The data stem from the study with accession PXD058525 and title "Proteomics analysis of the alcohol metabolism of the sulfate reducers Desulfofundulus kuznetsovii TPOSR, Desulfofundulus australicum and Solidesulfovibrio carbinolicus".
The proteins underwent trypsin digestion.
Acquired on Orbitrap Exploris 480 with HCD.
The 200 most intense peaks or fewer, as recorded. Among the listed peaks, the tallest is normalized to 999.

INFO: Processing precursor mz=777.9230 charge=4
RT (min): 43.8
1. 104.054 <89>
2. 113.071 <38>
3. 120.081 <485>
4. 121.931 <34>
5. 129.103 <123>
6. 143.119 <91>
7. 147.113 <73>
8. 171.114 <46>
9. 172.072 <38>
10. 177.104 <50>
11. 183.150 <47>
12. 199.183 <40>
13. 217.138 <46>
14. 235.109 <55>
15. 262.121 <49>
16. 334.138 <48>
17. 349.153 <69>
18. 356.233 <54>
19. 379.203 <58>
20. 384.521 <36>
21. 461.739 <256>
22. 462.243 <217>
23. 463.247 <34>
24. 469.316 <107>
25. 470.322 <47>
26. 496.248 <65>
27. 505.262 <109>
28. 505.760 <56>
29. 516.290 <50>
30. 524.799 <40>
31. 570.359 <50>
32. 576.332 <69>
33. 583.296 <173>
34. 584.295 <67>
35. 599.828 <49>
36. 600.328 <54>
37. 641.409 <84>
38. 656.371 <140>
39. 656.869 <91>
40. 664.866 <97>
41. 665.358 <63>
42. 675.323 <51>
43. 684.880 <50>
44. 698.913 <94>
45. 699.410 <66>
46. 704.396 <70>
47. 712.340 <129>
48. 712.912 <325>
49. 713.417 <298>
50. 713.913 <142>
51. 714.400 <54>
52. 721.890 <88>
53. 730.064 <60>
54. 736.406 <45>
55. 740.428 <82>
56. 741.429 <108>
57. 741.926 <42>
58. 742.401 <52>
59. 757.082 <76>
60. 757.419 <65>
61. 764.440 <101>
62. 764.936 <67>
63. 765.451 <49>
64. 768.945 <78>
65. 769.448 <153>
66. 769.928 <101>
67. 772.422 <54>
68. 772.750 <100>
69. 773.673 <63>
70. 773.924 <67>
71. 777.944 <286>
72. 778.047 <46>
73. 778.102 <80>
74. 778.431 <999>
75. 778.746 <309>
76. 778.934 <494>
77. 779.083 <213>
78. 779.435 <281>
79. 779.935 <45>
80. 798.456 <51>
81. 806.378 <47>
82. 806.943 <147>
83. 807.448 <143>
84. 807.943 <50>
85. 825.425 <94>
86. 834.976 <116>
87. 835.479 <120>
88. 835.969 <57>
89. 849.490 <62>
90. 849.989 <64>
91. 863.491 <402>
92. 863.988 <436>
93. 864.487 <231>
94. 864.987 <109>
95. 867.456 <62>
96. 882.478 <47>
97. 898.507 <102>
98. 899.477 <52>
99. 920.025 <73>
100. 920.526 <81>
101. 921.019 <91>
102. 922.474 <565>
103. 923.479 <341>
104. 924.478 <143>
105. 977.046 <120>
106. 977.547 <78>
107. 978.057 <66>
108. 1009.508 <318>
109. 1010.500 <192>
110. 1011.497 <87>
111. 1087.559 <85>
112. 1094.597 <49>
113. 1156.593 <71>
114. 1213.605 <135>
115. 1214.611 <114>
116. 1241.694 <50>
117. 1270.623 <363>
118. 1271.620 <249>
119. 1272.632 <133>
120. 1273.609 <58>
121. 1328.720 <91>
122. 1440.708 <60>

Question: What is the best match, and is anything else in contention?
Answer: KVQITAQEKGDLIMIGIGGFSPLEGFMTK - 99%

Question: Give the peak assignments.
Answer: 104.054 is imm(M), 120.081 is imm(F), 129.103 is y1-H2O, 143.119 is int. IG-CO, 147.113 is y1, 171.114 is int. IG, 235.109 is int. FS, 262.121 is int. GGF, 349.153 is int. GGFS, 356.233 is b3, 379.203 is y3, 461.739 is y8^2, 462.243 is y8^2 13C, 469.316 is b4, 470.322 is b4 13C, 496.248 is y9-H2O^2, 505.262 is y9^2, 505.760 is y9^2 13C, 570.359 is b5, 583.296 is y5, 584.295 is y5 13C, 599.828 is b11^2, 600.328 is b11^2 13C, 641.409 is b6, 656.371 is b12^2, 656.869 is b12^2 13C, 675.323 is int. PLEGFM, 704.396 is b13-NH3^2, 712.340 is y6, 712.912 is b13^2, 713.417 is b13^2 13C, 713.913 is b13^2 13C2, 769.448 is b7, 769.928 is b14-NH3^2, 773.673 is parent-NH3^4, 773.924 is parent-NH3^4 13C, 825.425 is y7, 834.976 is b15^2, 835.479 is b15^2 13C, 863.491 is b16^2, 863.988 is b16^2 13C, 864.487 is b16^2 13C2, 864.987 is b16^2 13C3, 898.507 is b8, 899.477 is y17^2, 920.025 is b17^2, 920.526 is b17^2 13C, 922.474 is y8, 923.479 is y8 13C, 924.478 is y8 13C2, 977.046 is b19^2, 977.547 is b19^2 13C, 978.057 is b19^2 13C2, 1009.508 is y9, 1156.593 is y10, 1213.605 is y11, 1214.611 is y11 13C, 1270.623 is y12, 1271.620 is y12 13C, 1272.632 is y12 13C2, 1440.708 is y14

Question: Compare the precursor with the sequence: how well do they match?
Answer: +7.4 ppm, based on a calculated m/z of 777.9173.